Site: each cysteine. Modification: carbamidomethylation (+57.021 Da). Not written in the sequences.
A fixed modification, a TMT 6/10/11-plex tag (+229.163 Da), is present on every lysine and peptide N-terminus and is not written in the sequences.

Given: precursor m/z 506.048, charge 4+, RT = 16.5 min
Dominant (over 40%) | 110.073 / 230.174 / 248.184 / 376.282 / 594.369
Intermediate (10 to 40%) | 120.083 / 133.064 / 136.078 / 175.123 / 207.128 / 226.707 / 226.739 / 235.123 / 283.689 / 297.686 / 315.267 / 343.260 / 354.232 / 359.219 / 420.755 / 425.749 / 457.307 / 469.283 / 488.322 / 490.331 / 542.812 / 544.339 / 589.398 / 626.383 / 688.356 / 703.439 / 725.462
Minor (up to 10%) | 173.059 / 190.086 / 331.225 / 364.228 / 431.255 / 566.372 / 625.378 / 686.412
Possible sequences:
* LNHIYVDPHNVNK	confident
Formula: C86[13C]8H147N23[15N]2O24 | Calculated mass: 2020.1260 Da | Explained intensity: 63%
Fragment ions:
376.282 → y(1)
490.331 → y(2)
589.398 → y(3)
703.439 → y(4)
420.755 → y(5)++
469.283 → y(6)++
343.260 → b(1)
457.307 → b(2)
594.369 → b(3)
297.686 → b(3)++
354.232 → b(4)++
542.812 → b(7)++
686.412 → y(4)-NH3
315.267 → a(1)
566.372 → a(3)
207.128 → int PH-CO
235.123 → int PH
110.073 → imm(H)
136.078 → imm(Y)
230.174 → cleaved tag

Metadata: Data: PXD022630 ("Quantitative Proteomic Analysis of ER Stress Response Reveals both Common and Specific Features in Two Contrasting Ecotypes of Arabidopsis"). organism=Arabidopsis thaliana. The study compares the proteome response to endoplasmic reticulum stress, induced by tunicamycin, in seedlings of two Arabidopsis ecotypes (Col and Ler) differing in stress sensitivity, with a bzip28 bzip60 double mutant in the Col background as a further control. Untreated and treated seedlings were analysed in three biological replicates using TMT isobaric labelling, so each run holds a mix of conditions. The proteins underwent trypsin digestion. The spectra come from Q Exactive, and fragmentation was by HCD.